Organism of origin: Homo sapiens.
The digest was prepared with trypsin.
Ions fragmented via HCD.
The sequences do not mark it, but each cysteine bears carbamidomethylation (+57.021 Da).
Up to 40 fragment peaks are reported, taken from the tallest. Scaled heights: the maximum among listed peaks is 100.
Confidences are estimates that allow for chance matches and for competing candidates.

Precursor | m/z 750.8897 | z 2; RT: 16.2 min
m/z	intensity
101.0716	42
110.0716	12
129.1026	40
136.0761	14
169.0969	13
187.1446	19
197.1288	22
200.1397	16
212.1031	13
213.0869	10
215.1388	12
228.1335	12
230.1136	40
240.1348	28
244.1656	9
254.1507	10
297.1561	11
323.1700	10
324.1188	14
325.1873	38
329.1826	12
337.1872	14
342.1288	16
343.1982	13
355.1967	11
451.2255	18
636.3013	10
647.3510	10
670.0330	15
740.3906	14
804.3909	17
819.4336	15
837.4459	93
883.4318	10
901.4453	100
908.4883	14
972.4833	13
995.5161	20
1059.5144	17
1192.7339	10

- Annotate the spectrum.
  244.1656 y2 +PK; 636.3013 y6; 804.3909 y8 +PA; 901.4453 y9 +P; 451.2255 y9^2+; 972.4833 y10 +A; 1059.5144 y11 +S; 215.1388 b2 +IT; 343.1982 b3 +Q; 129.1026 y1-H2O; 740.3906 y8-CH4SO; 837.4459 y9-CH4SO; 883.4318 y9-H2O; 908.4883 y10-CH4SO; 995.5161 y11-CH4SO; 197.1288 b2-H2O; 325.1873 b3-H2O; 187.1446 a2; 323.1700 int(PPAG); 329.1826 int(TQV); 337.1872 int(APPA); 355.1967 int(VSAP); 101.0716 imm Q

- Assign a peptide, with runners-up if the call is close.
  - ITQVSAPPAGSM[+15.9949]TPK, almost certain, 99%